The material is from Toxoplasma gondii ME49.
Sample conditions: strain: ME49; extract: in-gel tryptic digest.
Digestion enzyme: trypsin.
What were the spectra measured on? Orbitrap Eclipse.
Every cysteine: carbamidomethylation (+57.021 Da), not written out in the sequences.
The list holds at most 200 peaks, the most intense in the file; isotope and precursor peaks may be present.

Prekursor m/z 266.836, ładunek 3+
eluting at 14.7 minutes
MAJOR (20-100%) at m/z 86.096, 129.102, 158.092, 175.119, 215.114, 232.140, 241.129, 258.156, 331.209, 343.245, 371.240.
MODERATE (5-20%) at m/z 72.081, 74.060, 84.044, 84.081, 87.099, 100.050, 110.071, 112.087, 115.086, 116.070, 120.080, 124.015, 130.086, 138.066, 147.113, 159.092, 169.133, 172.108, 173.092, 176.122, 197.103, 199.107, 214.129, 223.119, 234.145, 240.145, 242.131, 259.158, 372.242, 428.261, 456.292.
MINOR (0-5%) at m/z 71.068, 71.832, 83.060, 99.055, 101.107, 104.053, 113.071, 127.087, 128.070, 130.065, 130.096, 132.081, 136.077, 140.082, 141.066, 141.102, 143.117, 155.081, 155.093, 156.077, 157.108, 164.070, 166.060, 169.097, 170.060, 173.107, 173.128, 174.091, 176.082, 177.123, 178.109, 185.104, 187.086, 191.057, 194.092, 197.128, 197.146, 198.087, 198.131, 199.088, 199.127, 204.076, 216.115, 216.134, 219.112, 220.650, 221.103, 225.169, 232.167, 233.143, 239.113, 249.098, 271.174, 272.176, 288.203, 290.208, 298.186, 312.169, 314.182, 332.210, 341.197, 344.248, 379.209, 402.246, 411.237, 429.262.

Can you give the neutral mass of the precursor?
797.486 Da, which is the difference m/z − 1.00728 multiplied by 3.

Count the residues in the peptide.
A total of 7 residues.

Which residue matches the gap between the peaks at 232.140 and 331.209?
The separation is 99.069, consistent with valine (V) at residue mass 99.068.

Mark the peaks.
175.119: y1+ +R, 232.140: y2+ +G, 331.209: y3+ +V, 428.261: y4+ +P, 271.174: y5++ +I, 258.156: b2+ +TR, 371.240: b3+ +I, 157.108: y1-H2O+, 158.092: y1-NH3+, 214.129: y2-H2O+, 215.114: y2-NH3+, 314.182: y3-NH3+, 411.237: y4-NH3+, 240.145: b2-H2O+, 241.129: b2-NH3+, 74.060: a1+, 343.245: a3+, 169.133: internal PV-CO, 197.128: internal PV, 72.081: imm(V), 86.096: imm(L/I), 112.087: imm(R-NH3), 87.099: imm(L/I) M+1, 176.122: y1+ M+1, 216.115: y2-NH3+ M+1, 233.143: y2+ M+1, 242.131: b2-NH3+ M+1, 259.158: b2+ M+1, 332.210: y3+ M+1, 344.248: a3+ M+1, 372.242: b3+ M+1, 429.262: y4+ M+1

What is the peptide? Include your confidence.
TRIPVGR
How sure: firm